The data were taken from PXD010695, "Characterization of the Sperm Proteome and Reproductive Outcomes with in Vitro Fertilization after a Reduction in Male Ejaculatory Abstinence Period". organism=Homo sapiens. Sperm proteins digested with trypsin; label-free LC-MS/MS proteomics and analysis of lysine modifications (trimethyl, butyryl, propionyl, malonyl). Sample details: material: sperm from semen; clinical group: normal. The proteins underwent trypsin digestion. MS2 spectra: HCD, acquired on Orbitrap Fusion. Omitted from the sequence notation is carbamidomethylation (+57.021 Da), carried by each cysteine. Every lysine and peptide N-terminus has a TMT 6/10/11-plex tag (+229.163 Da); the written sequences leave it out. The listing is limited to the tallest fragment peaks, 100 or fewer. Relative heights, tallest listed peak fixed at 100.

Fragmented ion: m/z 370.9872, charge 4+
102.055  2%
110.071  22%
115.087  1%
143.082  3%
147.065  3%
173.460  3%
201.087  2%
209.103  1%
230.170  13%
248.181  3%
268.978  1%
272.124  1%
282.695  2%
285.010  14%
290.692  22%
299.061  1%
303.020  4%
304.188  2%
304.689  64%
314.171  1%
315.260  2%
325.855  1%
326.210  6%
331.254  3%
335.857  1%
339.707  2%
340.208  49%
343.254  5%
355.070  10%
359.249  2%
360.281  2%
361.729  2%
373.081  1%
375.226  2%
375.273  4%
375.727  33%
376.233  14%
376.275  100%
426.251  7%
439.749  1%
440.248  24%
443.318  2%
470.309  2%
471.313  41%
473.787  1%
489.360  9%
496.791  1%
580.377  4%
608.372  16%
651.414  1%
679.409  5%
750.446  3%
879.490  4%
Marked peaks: 376.275 y1 | 489.360 y2 | 343.254 b1 | 471.313 b2 | 608.372 b3 | 304.689 b3²⁺ | 679.409 b4 | 340.208 b4²⁺ | 750.446 b5 | 375.727 b5²⁺ | 879.490 b6 | 440.248 b6²⁺ | 496.791 b7²⁺ | 359.249 y1-NH3 | 315.260 a1 | 443.318 a2 | 580.377 a3 | 651.414 a4 | 115.087 int(AA-CO) | 143.082 int(AA) | 201.087 int(AE) | 209.103 int(HA) | 272.124 int(AAE) | 314.171 int(AEL) | 102.055 immonium E | 110.071 immonium H | 230.170 tag ion
Best match: LQHAAELIK
Confidence: almost certain, 99%
Mods: only the fixed ones | Intensity explained: 78% | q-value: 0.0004 | Organism: Homo sapiens